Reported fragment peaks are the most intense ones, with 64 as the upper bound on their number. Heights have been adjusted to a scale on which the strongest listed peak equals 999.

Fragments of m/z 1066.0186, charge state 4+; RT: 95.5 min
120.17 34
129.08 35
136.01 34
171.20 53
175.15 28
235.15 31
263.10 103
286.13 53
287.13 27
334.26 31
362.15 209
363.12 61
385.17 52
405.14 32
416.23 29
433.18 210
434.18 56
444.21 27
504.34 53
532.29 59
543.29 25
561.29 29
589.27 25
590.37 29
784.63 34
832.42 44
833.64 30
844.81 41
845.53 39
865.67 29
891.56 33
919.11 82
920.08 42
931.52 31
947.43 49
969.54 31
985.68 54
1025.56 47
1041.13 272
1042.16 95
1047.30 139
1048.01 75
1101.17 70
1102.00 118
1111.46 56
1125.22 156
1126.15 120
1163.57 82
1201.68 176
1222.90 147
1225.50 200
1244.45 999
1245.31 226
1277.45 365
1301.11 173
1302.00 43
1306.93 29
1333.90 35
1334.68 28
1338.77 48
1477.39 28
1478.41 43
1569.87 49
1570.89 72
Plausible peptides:
1) FDVAVGANDAYGQYDENLVQRVPKDVFM(ox)GVDELQVGMR (highly likely)
Elemental formula: C186H286N50O61S2 | Mass error: +4.6 ppm | Share of listed intensity explained: 39% | Cleavages seen: 14 of 37 | Stretches of unproven order: F1-D2, N8-D9, A10-Y11, G12-Q13, Y14-V22, P23-V30, E32-L33, Q34-M37
Labelled peaks:
- imm(Y), 136.01
- y1+, 175.15
- a2+, 235.15
- b2+, 263.10
- b3+, 362.15
- b4+, 433.18
- b4+ 13C, 434.18
- y4-H2O+, 444.21
- b5+, 532.29
- a6+, 561.29
- b6+, 589.27
- y5+, 590.37
- y7+, 832.42
- y16++, 919.11
- y8+, 947.43
- y27-H2O+++ or y27-NH3+++, 1041.13
- y19-NH3++ or y19-H2O++, 1102.00
- y29+++, 1125.22
- y31+++, 1201.68
- y34+++, 1277.45
- y25++, 1477.39
- y27++, 1569.87
- b28-H2O++, 1570.89

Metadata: Proteolysis was carried out with trypsin. These are HCD spectra acquired on Orbitrap Fusion. Low-resolution MS/MS; allow 0.5 m/z on fragment masses.